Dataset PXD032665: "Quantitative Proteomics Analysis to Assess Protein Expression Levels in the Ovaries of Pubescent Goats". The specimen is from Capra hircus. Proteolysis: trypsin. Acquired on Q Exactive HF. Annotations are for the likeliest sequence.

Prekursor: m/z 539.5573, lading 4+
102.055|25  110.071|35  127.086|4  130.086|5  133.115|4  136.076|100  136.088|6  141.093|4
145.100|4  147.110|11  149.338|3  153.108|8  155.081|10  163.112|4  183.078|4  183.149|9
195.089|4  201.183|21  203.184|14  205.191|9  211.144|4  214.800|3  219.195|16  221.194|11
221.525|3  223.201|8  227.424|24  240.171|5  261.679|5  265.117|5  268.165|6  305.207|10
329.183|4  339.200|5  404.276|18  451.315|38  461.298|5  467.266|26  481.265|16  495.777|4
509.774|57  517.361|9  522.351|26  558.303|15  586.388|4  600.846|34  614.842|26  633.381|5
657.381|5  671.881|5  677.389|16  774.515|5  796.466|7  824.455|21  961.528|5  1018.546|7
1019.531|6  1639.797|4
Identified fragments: 102.055 [immonium E], 110.071 [immonium H], 127.086 [int(GP-CO)], 136.076 [immonium Y], 155.081 [int(GP)], 183.149 [int(PL-CO)], 211.144 [int(PL)], 261.679 [y(2)++], 268.165 [int(GPL)], 404.276 [b(1)], 451.315 [y(1)], 481.265 [b(5)++], 509.774 [b(6)++], 517.361 [b(2)], 522.351 [y(2)], 558.303 [b(7)++], 614.842 [b(8)++], 633.381 [y(3)-H2O], 657.381 [y(9)-H2O++], 677.389 [b(3)], 796.466 [a(4)], 824.455 [b(4)], 961.528 [b(5)], 1018.546 [b(6)]
Leading candidate: [iTRAQ8plex]-VLC[Carbamidomethyl]FHGPLLYEAK[iTRAQ8plex]
Estimated probability: 0.99
Modifications: an iTRAQ 8-plex tag on the N-terminus, carbamidomethylation on C3 and an iTRAQ 8-plex tag on K13 | Theoretical neutral mass: 2154.2121 Da | Explained intensity: 62% | Source protein: Mortality factor 4 like 1 (MORF4L1, A0A452DYU9) | Protein positions: 17-29 | Organism: Capra hircus | Stretches of unproven order: L9-E11